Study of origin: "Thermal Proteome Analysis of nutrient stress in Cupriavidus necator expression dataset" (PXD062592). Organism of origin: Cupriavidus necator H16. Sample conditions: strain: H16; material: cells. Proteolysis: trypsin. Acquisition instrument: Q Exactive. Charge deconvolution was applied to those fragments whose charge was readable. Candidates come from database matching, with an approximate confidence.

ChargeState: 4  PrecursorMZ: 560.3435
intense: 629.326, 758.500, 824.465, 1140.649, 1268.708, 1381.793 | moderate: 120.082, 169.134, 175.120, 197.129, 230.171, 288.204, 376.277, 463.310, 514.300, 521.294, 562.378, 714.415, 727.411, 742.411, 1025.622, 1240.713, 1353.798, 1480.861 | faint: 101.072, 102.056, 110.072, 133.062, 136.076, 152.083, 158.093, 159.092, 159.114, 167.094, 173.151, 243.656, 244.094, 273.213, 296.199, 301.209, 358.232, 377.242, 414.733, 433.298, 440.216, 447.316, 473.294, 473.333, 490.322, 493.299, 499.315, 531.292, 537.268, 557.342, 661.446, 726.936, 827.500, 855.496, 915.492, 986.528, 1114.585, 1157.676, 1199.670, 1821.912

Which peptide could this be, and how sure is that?
(+229.16)-AGYFK(+229.16)DQIVPVVSK(+229.16) (99%)

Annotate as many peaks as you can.
101.072 -> imm(Q); 120.082 -> imm(F); 136.076 -> imm(Y); 169.134 -> internal VP-28; 197.129 -> internal VP; 230.171 -> cleaved tag; 244.094 -> internal DQ; 273.213 -> a1; 296.199 -> internal VPV; 301.209 -> b1; 358.232 -> b2; 376.277 -> y1; 463.310 -> y2; 473.294 -> internal K(+229.16)D; 493.299 -> a3; 521.294 -> b3; 562.378 -> y3; 661.446 -> y4; 758.500 -> y5; 1025.622 -> b5; 1140.649 -> b6; 1240.713 -> a7; 1268.708 -> b7; 1353.798 -> a8; 1381.793 -> b8; 1480.861 -> b9

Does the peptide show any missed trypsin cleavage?
Count: 1. Location: after K5.